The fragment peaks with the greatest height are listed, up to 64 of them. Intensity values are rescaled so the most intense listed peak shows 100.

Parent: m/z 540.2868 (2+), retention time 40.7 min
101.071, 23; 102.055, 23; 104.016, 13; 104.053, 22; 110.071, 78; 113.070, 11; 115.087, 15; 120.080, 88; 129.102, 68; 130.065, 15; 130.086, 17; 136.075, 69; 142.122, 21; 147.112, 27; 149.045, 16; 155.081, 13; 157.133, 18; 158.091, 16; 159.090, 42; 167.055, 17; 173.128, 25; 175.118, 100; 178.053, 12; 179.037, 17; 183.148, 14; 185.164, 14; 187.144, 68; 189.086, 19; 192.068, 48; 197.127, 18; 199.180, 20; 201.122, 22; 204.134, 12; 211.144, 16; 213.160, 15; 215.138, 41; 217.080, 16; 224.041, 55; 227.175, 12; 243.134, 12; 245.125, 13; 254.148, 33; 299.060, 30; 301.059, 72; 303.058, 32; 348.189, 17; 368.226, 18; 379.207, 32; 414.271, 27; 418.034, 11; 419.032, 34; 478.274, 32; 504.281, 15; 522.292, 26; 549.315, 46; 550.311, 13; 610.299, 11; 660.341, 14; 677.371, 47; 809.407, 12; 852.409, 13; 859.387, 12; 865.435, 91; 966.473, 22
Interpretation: LTGMQAVFGR
Certainty: 99%
PTMs: none; Elemental formula: C47H78N14O13S; Precursor error: -0.3 ppm; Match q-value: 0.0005; Order not fixed by the main ion series: G3-M4, F8-G9
Interpreted peaks: {"Q immonium": 101.071, "M immonium": 104.053, "F immonium": 120.080, "y1-NH3": 158.091, "y1": 175.118, "a2": 187.144, "b2-H2O": 197.127, "b2": 215.138, "b3-H2O": 254.148, "y3": 379.207, "y4": 478.274, "y5": 549.315, "y6-NH3": 660.341, "y6": 677.371, "y8": 865.435, "y9": 966.473}

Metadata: The protease here was trypsin. The experiment used Q Exactive HF as its mass spectrometer.